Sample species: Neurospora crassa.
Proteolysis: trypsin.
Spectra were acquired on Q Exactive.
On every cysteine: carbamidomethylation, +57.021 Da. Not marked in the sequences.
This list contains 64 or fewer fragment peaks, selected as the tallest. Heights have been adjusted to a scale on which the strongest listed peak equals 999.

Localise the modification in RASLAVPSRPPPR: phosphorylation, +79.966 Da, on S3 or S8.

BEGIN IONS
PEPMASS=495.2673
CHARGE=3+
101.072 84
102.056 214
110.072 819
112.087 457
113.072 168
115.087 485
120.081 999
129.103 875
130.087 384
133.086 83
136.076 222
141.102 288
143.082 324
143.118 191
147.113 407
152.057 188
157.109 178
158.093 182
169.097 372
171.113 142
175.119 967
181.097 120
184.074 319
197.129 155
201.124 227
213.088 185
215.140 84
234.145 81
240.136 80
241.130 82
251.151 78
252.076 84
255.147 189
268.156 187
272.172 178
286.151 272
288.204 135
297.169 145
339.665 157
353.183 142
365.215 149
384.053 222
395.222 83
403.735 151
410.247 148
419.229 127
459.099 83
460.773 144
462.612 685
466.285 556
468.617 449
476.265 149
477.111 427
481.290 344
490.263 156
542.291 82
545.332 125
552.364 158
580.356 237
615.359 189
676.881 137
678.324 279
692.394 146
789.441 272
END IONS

Supporting ion data: b6^2 at 339.665, y7^2 at 403.735 and b6 at 678.324. Fit: S3, not S8. The position is S3, as in RAS(ph)LAVPSRPPPR.

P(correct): 0.99
Annotated peaks: y1 = 175.12, parent-98^3 = 462.61, y4 = 466.29, imm. R-17 = 112.09, b5-98 = 481.29, b6 = 678.32, y7-17 = 789.44, b6-98 = 580.36, y2-17 = 255.15, y12-98^2 = 615.36, y1-17 = 158.09, y1-18 = 157.11, y2 = 272.17, b6^2 = 339.67, y7^2 = 403.74, b4-98 = 410.25, y6-17 = 692.39, b3-98 = 297.17, b9-98^2 = 460.77, y10^2 = 545.33, y7-17^2 = 395.22